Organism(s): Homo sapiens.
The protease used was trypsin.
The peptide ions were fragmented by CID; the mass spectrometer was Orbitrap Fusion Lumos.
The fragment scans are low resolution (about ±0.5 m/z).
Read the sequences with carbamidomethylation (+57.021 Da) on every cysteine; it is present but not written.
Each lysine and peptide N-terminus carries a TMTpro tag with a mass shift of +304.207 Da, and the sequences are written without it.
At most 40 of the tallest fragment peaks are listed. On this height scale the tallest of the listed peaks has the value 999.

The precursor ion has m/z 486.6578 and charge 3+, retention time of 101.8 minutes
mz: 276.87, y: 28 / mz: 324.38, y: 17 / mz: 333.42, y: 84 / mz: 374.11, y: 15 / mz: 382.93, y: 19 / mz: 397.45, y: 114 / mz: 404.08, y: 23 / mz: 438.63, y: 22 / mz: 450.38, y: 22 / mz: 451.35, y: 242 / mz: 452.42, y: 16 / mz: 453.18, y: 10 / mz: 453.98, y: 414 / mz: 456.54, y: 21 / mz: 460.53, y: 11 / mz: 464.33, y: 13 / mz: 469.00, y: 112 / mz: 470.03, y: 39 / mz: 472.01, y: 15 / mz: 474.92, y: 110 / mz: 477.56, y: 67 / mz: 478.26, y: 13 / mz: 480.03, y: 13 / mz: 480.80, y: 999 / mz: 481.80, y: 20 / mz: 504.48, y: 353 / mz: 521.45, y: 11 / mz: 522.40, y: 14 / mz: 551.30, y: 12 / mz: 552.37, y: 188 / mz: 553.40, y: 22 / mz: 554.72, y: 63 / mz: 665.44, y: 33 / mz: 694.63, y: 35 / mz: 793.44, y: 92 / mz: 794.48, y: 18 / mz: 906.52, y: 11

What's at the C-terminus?
Lysine (K)

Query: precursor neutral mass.
1456.952 Da, calculated as (m/z − 1.00728) × 3.

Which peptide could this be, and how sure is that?
YLLVLTK, 0.85 or YLIVITK, 0.05
Mass alone cannot separate the I and L versions.

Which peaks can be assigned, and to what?
451.35 y1, 552.37 y2, 276.87 y2++, 665.44 y3, 333.42 y3++, 694.63 b3, 793.44 b4, 397.45 b4++, 453.98 b5++, 504.48 b6++, 480.80 p-H2O+++, 452.42 y1 iso1, 794.48 b4 iso1

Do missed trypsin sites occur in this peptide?
There are none.

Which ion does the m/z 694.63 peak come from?
The ion observed at m/z 694.63 is b3. It represents the first 3 residues (YLL), charge 1+.

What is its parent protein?
E3 ubiquitin-protein ligase RNF213 (RNF213, Q63HN8), residues 3041 to 3047 (other genes whose proteins hold it: 1).